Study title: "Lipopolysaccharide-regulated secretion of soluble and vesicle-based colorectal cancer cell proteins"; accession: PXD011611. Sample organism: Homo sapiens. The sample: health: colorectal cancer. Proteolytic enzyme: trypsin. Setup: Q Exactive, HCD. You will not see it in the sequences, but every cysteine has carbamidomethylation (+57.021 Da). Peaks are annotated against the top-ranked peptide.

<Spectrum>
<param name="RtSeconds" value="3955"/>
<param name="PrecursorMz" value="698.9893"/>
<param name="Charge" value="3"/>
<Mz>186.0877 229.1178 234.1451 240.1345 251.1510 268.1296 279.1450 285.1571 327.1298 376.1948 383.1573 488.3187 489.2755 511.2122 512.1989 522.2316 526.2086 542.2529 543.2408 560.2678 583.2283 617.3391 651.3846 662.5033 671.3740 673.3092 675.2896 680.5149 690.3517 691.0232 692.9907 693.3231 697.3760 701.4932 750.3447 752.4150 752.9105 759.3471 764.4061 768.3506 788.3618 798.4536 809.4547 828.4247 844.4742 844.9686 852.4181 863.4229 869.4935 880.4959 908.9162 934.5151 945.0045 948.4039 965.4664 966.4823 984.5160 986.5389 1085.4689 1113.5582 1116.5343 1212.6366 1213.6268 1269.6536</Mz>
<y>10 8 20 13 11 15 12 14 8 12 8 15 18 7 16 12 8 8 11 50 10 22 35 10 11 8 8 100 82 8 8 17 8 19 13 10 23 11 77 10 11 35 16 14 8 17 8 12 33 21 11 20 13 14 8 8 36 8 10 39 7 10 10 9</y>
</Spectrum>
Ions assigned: 560.27: y5+ | 234.15: y2+ | 693.32: prec-NH3+++ | 948.40: y8+ | 750.34: b6+ | 522.23: b4+ | 863.42: b7+ | 279.15: b2+ | 251.15: a2+ | 908.92: y15++ | 759.35: b12-H2O++ | 543.24: y9++ | 1085.47: y9+ | 768.35: b12++ | 526.21: int. HCID | 675.29: y6+ | 673.31: y11++ | 327.13: int. DPN | 692.99: prec-H2O+++ | 965.47: y16++ | 542.25: y5-H2O+
Candidate sequences:
* [+27.9949]-HLNEIDLFHCIDPNDSK (prob. 0.75)
* none of these (prob. 0.25)
Neutral mass: 2093.946 Da